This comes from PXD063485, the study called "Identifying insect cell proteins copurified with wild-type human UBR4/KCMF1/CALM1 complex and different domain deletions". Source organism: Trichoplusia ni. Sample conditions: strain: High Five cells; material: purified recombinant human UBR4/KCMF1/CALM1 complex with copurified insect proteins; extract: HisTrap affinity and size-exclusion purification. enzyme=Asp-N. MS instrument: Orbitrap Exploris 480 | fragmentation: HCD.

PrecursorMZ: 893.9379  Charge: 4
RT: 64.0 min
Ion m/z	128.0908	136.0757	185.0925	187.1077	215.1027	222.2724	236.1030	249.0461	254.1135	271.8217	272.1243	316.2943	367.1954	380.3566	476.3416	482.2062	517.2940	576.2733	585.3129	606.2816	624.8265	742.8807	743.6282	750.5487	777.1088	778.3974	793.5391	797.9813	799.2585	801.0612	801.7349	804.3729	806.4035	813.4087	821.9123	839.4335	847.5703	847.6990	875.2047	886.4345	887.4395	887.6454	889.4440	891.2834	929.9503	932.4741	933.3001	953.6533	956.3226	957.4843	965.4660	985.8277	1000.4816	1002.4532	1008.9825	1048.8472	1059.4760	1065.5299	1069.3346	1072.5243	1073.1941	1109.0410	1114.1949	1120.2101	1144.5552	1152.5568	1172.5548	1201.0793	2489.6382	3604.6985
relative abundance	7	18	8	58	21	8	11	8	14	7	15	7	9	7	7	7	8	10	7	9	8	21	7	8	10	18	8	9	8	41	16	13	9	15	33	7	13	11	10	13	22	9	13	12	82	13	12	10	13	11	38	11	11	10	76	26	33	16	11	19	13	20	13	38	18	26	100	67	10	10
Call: DVGSAAERSEGLPSSLSASESASPARAPAQRDSELS, 90%
Modifications: none
Molecular formula: C144H238N46O60
Calculated mass: 3571.6986 Da
Intensity explained: 59%
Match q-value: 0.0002
Source protein: Neurobeachin isoform X1 (LOC113502961, A0A7E5WIJ5)
Neutral mass: 3571.722 Da
Stretches of unproven order: D1-V2, S4-E10, S23-S36
Ion assignments: 185.09 (internal PS); 187.11 (a2); 215.10 (b2); 254.11 (b3-H2O); 272.12 (b3); 742.88 (y14(2+)); 778.40 (y15(2+)); 801.06 (y24(3+)); 821.91 (y16(2+)); 886.43 (y17(2+)); 929.95 (y18(2+)); 965.47 (y19(2+)); 1002.45 (b10); 1008.98 (y20(2+)); 1059.48 (b11); 1065.53 (y21(2+)); 1109.04 (y22(2+)); 1120.21 (y34(3+)); 1144.56 (a12); 1152.56 (y23(2+)); 1172.55 (b12); 1201.08 (y24(2+))